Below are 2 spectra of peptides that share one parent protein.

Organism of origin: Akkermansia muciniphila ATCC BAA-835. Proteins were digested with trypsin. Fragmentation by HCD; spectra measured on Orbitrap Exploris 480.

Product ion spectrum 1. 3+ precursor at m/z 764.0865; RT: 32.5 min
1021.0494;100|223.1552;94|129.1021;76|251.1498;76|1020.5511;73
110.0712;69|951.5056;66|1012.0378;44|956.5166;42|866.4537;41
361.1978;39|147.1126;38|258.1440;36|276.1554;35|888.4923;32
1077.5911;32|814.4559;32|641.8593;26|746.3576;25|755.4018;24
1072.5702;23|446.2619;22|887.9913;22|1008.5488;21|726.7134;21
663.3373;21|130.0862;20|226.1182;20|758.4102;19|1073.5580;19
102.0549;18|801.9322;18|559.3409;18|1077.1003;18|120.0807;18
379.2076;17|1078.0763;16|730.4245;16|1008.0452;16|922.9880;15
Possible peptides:
  HIQHFPVRTPIFEELGIEK	0.99
Peaks accounted for: 147.11 is y(1), 276.16 is y(2), 446.26 is y(4), 559.34 is y(5), 1077.59 is y(9), 814.46 is y(14)^2, 887.99 is y(15)^2, 956.52 is y(16)^2, 1020.55 is y(17)^2, 1077.10 is y(18)^2, 251.15 is b(2), 379.21 is b(3), 663.34 is b(5), 801.93 is b(13)^2, 866.45 is b(14)^2, 922.99 is b(15)^2, 951.51 is b(16)^2, 1008.05 is b(17)^2, 1072.57 is b(18)^2, 129.10 is y(1)-18, 130.09 is y(1)-17, 258.14 is y(2)-18, 1012.04 is y(17)-17^2, 361.20 is b(3)-18, 223.16 is a(2), 758.41 is prec-17^3, 102.05 is imm(E), 110.07 is imm(H), 120.08 is imm(F), 888.49 is y(15)^2 13C, 1008.55 is b(17)^2 13C, 1021.05 is y(17)^2 13C

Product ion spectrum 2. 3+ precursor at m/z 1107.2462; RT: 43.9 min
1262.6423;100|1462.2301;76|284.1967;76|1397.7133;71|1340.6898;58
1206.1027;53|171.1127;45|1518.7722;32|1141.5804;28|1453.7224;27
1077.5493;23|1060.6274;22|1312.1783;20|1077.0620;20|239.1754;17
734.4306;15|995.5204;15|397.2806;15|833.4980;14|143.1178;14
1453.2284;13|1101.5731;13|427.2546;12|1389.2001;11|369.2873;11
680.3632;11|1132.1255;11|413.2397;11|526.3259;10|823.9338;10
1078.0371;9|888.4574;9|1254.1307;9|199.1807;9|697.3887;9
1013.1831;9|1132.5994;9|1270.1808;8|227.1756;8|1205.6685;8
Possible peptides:
  VALLENGVLEEYTIEREGEDNIVGGIFKGR	0.99
Peaks accounted for: 734.43 is y(7), 833.50 is y(8), 1060.63 is y(10), 823.93 is y(15)^2, 888.46 is y(16)^2, 995.52 is y(18)^2, 1077.06 is y(19)^2, 1141.58 is y(20)^2, 1206.10 is y(21)^2, 1262.64 is y(22)^2, 1312.18 is y(23)^2, 1340.69 is y(24)^2, 1397.71 is y(25)^2, 1462.23 is y(26)^2, 1518.77 is y(27)^2, 171.11 is b(2), 284.20 is b(3), 397.28 is b(4), 526.33 is b(5), 697.39 is b(7), 1254.13 is y(22)-17^2, 1389.20 is y(25)-17^2, 1453.23 is y(26)-18^2, 1453.72 is y(26)-17^2, 680.36 is b(7)-17, 143.12 is a(2), 369.29 is a(4), 1101.57 is prec-17^3, 199.18 is int LL-28, 227.18 is int LL, 427.25 is int ALLE

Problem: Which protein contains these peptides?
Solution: Ribonuclease G (Amuc_0541, B2UP09).

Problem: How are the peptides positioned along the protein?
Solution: VALLENGVLEEYTIEREGEDNIVGGIFKGR (17-46), HIQHFPVRTPIFEELGIEK (268-286).

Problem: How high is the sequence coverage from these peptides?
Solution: 10% of the protein: 49 of 515 residues.